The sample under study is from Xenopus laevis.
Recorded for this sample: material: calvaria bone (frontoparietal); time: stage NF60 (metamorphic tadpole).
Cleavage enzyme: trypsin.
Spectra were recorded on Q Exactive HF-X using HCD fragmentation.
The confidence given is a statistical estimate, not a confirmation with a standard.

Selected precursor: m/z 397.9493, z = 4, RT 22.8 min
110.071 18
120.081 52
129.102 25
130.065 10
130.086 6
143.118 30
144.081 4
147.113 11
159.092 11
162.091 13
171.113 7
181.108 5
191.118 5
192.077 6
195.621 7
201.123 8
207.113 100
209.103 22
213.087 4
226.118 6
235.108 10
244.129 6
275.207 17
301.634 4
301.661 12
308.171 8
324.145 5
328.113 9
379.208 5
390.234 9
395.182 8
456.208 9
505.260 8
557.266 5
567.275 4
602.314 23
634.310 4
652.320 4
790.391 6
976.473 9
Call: SFAVAHWSTPDDKK
Certainty: high
Other possibilities: n/a
PTMs: none
Calculated monoisotopic mass: 1587.7682 Da
Precursor mass error: -0.0 ppm
Bond coverage: 9 of 13
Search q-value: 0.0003
Protein's organism: Xenopus laevis
Precursor neutral mass: 1587.768 Da
Ions assigned:
* 110.071 = immonium H
* 120.081 = immonium F
* 129.102 = y1-H2O
* 130.086 = y1-NH3
* 143.118 = int AV-CO
* 147.113 = y1
* 159.092 = immonium W
* 171.113 = int AV
* 181.108 = int AH-CO
* 195.621 = y3++
* 207.113 = a2
* 209.103 = int AH
* 213.087 = int PD
* 235.108 = b2
* 244.129 = y4-H2O++
* 275.207 = y2
* 301.661 = y5++
* 308.171 = int VAH
* 324.145 = int HW
* 328.113 = int PDD
* 379.208 = int AVAH
* 390.234 = y3
* 395.182 = int AHW
* 456.208 = int PDDK
* 505.260 = y4
* 557.266 = y9++
* 602.314 = y5
* 790.391 = y7
* 976.473 = y8